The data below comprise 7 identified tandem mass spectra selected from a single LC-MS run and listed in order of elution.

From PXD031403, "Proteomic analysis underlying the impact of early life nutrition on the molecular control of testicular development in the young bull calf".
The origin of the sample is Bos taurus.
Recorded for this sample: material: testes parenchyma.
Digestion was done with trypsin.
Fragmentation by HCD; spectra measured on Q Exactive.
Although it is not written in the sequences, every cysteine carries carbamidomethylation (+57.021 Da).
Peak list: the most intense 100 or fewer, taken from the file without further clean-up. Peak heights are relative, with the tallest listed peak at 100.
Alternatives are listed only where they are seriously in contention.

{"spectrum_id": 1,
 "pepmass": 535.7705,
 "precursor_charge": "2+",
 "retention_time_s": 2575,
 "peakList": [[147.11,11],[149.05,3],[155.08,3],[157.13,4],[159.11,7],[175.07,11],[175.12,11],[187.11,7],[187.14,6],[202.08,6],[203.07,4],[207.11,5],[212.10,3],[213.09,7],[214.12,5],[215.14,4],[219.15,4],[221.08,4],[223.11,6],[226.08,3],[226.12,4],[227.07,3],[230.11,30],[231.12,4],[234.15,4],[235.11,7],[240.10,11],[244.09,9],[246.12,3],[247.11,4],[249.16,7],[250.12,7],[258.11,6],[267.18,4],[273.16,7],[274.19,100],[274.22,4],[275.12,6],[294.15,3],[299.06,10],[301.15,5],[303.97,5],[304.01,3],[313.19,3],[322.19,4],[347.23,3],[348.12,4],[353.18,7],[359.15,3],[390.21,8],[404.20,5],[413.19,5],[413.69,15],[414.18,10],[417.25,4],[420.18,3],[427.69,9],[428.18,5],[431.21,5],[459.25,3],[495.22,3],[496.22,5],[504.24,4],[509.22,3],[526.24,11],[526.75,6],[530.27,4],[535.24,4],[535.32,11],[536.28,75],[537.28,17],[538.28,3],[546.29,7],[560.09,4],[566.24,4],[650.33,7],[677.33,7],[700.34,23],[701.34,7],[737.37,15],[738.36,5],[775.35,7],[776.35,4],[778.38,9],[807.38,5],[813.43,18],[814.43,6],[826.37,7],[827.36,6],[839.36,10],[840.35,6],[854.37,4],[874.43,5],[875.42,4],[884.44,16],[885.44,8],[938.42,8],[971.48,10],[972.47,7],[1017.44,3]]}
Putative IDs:
#1 VSFSTSDISK [fairly confident, 90%]
Bond coverage: 6 of 9
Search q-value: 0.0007
Protein: Myosin IXB (MYO9B, E1BNV7)
Matched peaks: 147.11 -> y1; 159.11 -> a2; 187.11 -> b2; 234.15 -> y2; 347.23 -> y3; 650.33 -> y6; 737.37 -> y7; 884.44 -> y8; 885.44 -> y8 isotope

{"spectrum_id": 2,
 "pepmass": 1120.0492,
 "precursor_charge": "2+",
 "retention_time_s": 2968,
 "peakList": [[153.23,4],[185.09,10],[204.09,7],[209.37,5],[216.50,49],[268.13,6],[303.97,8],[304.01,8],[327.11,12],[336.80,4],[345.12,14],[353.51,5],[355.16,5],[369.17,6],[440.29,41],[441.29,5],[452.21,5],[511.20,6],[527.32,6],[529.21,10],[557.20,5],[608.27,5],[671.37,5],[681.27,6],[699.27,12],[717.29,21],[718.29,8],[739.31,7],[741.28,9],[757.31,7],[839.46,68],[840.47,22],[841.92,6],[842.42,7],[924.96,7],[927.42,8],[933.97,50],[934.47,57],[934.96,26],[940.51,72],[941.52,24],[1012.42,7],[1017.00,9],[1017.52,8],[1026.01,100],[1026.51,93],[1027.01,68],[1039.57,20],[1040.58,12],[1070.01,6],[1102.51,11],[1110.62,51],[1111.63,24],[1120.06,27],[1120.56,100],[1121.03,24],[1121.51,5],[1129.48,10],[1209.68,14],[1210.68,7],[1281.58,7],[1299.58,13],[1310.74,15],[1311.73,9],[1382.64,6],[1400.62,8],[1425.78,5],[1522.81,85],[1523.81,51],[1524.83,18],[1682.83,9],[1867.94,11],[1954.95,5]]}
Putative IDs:
#1 TSPSPSCPDTVAVTPAGSSPPVK [confident, 99%]
Bond coverage: 14 of 22
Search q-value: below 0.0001
Protein: Actin filament-associated protein 1-like 2 (AFAP1L2, Q17R10)
Matched peaks: 185.09 -> internal SP; 268.13 -> b3-18; 327.11 -> internal PSC-18; 345.12 -> internal PSC; 355.16 -> b4-18; 369.17 -> internal SPSP; 440.29 -> y4; 441.29 -> y4 isotope; 452.21 -> b5-18; 527.32 -> y5; 529.21 -> internal PSPSC; 557.20 -> internal PSCPD; 671.37 -> y7; 699.27 -> b7-18; 717.29 -> b7; 718.29 -> b7 isotope; 839.46 -> y9; 840.47 -> y9 isotope; 841.92 -> y17^2; 842.42 -> y17^2 isotope; 924.96 -> y19-18^2; 933.97 -> y19^2; 934.47 -> y19^2 isotope; 934.96 -> y19^2 2nd isotope; 940.51 -> y10; 1017.00 -> y21-18^2; 1026.01 -> y21^2; 1026.51 -> y21^2 isotope; 1027.01 -> y21^2 2nd isotope; 1039.57 -> y11; 1040.58 -> y11 isotope; 1110.62 -> y12; 1111.63 -> y12 isotope; 1129.48 -> b11; 1209.68 -> y13; 1210.68 -> y13 isotope; 1281.58 -> b13-18; 1299.58 -> b13; 1310.74 -> y14; 1311.73 -> y14 isotope; 1382.64 -> b14-18; 1400.62 -> b14; 1425.78 -> y15; 1522.81 -> y16; 1523.81 -> y16 isotope; 1524.83 -> y16 2nd isotope; 1682.83 -> y17

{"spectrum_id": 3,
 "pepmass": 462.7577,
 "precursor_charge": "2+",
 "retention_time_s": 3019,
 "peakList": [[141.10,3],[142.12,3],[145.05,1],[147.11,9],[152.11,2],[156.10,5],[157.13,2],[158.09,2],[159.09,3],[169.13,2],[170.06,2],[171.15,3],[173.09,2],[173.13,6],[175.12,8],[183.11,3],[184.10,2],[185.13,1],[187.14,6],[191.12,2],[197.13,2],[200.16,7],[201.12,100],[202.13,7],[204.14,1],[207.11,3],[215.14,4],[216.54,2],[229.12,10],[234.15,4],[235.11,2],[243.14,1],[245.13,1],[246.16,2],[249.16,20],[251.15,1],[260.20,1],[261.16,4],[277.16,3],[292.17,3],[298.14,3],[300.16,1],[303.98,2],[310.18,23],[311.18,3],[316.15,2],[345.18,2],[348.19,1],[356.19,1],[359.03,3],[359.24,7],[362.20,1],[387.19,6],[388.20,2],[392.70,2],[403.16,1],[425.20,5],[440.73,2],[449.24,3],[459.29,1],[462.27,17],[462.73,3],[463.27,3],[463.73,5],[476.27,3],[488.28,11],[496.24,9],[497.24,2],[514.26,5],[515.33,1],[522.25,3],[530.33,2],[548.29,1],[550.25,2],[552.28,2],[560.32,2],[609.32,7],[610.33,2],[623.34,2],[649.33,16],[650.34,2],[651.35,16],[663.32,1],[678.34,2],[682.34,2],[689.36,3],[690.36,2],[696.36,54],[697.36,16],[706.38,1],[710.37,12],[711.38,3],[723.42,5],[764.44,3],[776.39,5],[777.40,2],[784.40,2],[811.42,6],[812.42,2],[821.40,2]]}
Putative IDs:
#1 LTSFLESK [fairly confident, 90%]
Bond coverage: 6 of 7
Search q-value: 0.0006
Protein: Tetratricopeptide repeat protein 5 (TTC5, Q0P5H9)
Matched peaks: 147.11 -> y1; 187.14 -> a2; 197.13 -> b2-18; 215.14 -> b2; 234.15 -> y2; 345.18 -> y3-18; 449.24 -> b4; 476.27 -> y4; 623.34 -> y5; 710.37 -> y6; 711.38 -> y6 isotope; 811.42 -> y7
Another precursor seems to contribute: DISLADYK, 2+, precursor 462.74. Ions: 229.12 -> b2; 310.18 -> y2; 316.15 -> b3; 425.20 -> y3; 496.24 -> y4; 609.32 -> y5; 696.36 -> y6

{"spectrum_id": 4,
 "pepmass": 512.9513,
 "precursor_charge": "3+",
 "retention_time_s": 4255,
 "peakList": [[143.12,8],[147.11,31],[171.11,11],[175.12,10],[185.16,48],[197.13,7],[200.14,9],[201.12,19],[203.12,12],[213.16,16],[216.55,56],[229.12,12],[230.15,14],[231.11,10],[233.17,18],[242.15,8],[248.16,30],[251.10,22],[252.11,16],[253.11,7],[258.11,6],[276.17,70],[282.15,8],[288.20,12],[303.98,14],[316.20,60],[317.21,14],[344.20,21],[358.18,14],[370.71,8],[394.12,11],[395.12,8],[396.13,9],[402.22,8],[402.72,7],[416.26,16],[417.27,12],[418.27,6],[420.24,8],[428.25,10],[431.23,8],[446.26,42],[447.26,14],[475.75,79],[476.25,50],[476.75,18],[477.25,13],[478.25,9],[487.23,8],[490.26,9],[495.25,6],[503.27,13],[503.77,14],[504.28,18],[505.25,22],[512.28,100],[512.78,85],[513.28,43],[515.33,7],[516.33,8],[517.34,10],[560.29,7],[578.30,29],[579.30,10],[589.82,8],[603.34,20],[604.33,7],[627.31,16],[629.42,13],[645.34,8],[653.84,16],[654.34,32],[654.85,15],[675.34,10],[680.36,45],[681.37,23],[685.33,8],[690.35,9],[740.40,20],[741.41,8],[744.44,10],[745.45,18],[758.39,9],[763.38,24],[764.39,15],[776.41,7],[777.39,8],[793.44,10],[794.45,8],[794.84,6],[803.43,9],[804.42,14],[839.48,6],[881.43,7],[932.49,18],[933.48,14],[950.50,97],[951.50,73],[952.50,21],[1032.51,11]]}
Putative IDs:
#1 VLQELDVHVLDTR [confident, 99%]
Bond coverage: 7 of 12
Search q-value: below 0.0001
Protein: Granzyme M (GZMM, E1BP32)
Matched peaks: 175.12 -> y1; 185.16 -> a2; 213.16 -> b2; 276.17 -> y2; 370.71 -> y6^2; 420.24 -> y7^2; 504.28 -> y4; 603.34 -> y5; 653.84 -> y11-18^2; 654.34 -> y11-17^2; 654.85 -> y11-17^2 isotope; 680.36 -> b6-18; 681.37 -> b6-18 isotope; 740.40 -> y6; 839.48 -> y7

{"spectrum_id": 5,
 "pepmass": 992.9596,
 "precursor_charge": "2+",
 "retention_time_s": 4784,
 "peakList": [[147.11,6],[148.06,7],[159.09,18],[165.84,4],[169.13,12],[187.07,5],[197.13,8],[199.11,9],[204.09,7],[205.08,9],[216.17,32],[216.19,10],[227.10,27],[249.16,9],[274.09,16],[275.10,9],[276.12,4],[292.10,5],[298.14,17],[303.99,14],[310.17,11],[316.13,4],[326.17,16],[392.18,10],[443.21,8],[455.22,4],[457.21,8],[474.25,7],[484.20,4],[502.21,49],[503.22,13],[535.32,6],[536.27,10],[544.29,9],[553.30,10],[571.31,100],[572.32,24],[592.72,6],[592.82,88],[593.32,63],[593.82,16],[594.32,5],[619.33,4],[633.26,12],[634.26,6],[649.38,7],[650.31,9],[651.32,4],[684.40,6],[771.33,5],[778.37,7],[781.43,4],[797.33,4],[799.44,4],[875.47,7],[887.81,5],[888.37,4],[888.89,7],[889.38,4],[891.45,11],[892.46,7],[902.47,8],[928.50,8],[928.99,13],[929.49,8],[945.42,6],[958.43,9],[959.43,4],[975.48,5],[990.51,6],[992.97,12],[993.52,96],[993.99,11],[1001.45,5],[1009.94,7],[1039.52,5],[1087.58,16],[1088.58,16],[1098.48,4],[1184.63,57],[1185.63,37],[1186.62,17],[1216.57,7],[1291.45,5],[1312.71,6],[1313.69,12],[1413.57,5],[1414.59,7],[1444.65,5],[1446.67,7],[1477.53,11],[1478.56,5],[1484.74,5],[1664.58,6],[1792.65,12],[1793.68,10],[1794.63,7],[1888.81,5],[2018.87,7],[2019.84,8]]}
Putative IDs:
#1 YLDM[Oxidation]TEQWSMLPPETK [fairly confident, 90%]
Bond coverage: 7 of 15
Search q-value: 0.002
Protein: Complement component 4A (C4A, A0AAA9S3H4)
Matched peaks: 147.11 -> y1; 159.09 -> W immonium; 249.16 -> a2; 392.18 -> b3; 474.25 -> y4; 536.27 -> y9-17^2; 553.30 -> y5-18; 571.31 -> y5; 572.32 -> y5 isotope; 684.40 -> y6; 902.47 -> y8; 1414.59 -> b11; 1446.67 -> y12

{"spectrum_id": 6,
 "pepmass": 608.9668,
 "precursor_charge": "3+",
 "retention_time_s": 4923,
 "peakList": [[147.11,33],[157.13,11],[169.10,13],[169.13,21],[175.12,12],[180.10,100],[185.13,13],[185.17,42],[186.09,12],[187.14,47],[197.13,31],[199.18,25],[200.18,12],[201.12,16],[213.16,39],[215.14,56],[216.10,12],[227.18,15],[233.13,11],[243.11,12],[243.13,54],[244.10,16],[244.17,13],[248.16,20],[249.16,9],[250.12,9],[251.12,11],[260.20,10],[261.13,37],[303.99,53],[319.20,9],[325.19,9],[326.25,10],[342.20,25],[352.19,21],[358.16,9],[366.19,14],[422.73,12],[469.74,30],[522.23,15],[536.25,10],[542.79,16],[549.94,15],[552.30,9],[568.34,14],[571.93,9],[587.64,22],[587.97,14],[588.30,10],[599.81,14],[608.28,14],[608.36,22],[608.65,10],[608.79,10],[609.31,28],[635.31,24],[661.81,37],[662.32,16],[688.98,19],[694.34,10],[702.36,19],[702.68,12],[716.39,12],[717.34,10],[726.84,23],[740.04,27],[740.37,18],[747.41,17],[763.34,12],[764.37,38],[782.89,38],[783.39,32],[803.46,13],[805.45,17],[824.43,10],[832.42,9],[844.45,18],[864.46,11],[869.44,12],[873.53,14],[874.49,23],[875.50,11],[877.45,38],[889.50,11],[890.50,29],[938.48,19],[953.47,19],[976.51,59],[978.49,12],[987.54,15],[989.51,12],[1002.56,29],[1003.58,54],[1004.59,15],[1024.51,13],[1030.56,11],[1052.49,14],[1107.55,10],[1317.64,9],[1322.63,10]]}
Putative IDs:
#1 LM[Oxidation]LESQEFDHFLATK [fairly confident, 90%]
Bond coverage: 7 of 14
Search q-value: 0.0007
Protein: 2-oxoadipate dehydrogenase complex component E1 (DHTKD1, A0A3Q1M6S6)
Matched peaks: 147.11 -> y1; 197.13 -> b2-64; 233.13 -> a2; 248.16 -> y2; 261.13 -> b2; 319.20 -> y3; 587.64 -> prec-64^3; 587.97 -> prec-64^3 isotope; 661.81 -> y11^2; 717.34 -> y12-18^2; 782.89 -> y13^2; 783.39 -> b7-64; 978.49 -> y8; 1107.55 -> y9; 1322.63 -> y11
Another precursor seems to contribute: IEVIEIMTDR, 2+, precursor 609.82. Ions: 175.12 -> y1; 243.13 -> b2; 342.20 -> b3; 522.23 -> y4; 877.45 -> y7; 976.51 -> y8

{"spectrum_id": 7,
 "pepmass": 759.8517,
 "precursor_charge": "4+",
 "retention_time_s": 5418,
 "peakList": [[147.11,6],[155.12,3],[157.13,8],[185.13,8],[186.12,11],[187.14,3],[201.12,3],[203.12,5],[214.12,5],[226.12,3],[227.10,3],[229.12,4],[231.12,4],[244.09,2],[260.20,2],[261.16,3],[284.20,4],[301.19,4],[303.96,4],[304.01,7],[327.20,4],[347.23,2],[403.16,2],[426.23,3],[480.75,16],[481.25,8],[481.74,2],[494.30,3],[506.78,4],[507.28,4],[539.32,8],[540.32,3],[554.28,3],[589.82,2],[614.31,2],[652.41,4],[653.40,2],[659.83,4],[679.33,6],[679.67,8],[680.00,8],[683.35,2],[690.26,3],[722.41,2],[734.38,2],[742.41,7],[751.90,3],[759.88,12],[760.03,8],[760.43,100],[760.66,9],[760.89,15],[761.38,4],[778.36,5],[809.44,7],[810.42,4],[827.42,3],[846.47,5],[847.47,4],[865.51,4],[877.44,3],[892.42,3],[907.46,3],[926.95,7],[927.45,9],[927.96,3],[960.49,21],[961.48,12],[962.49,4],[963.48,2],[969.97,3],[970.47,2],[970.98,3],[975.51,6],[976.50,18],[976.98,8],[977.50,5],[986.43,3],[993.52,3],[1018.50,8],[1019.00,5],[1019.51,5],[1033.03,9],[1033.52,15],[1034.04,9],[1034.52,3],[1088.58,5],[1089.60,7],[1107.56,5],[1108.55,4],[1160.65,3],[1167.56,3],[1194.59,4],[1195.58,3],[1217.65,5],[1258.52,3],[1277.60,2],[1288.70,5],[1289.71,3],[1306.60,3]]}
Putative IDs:
#1 ALVLDCHYPEDEIGQEDDQSDIFSIK [fairly confident, 90%]
Bond coverage: 10 of 25
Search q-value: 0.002
Protein: Complement component 1 Q subcomponent-binding protein, mitochondrial (C1QBP, Q3T0B6)
Matched peaks: 147.11 -> y1; 157.13 -> a2; 185.13 -> b2; 260.20 -> y2; 284.20 -> b3; 347.23 -> y3; 494.30 -> y4; 722.41 -> y6; 778.36 -> b13^2; 809.44 -> y7; 1167.56 -> y10